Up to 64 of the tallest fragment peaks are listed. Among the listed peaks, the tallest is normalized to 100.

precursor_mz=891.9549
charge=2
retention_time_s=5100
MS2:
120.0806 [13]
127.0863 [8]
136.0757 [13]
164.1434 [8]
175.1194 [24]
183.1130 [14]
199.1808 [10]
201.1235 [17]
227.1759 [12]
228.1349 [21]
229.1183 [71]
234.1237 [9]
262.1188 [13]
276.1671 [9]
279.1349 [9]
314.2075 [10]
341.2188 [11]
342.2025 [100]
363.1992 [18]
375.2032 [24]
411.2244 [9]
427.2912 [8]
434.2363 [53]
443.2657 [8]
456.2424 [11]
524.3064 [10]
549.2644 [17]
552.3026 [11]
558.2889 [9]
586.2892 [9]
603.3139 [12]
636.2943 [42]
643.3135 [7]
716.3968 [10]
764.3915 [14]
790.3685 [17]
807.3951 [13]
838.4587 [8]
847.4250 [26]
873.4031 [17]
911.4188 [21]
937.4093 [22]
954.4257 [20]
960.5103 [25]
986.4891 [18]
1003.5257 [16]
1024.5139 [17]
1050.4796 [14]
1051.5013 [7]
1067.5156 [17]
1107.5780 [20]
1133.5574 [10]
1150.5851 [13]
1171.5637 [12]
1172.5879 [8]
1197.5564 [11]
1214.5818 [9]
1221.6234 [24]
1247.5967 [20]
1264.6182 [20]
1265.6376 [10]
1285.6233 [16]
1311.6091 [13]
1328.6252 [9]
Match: IDLLNFIM[+15.9949]K[+43.0058]SDASTR
Confidence: highly likely, 90%
Other contenders: none close
Modified residues: oxidation on M8 and carbamylation on K9; Chemical formula: C76H127N21O26S; Explained intensity: 61%; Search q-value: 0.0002; Protein match: Cystathionine beta-synthase (PTSG_07356, F2UJ66); Species: Salpingoeca rosetta; Neutral mass: 1781.895 Da; Order not shown by the fragments: I1-D2
Ion assignments:
120.0806,Imm-F
175.1194,y1
199.1808,internal LL-CO
201.1235,a2
227.1759,internal LL
228.1349,internal LN
229.1183,b2
234.1237,internal NF-CO
262.1188,internal NF
276.1671,y2
314.2075,a3
341.2188,internal LLN
342.2025,b3
363.1992,y3
375.2032,internal LNF
434.2363,y4
456.2424,internal DLLN
549.2644,y5
552.3026,b5-NH3
636.2943,y6
716.3968,b6
790.3685,y7-NH3
807.3951,y7
937.4093,y8-NH3
954.4257,y8
1050.4796,y9-NH3
1067.5156,y9
1150.5851,y10-CH4SO
1197.5564,y10-NH3
1214.5818,y10
1311.6091,y11-NH3
1328.6252,y11

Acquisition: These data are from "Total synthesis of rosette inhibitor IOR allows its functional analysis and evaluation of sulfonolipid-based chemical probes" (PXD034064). Protein digestion was performed with trypsin.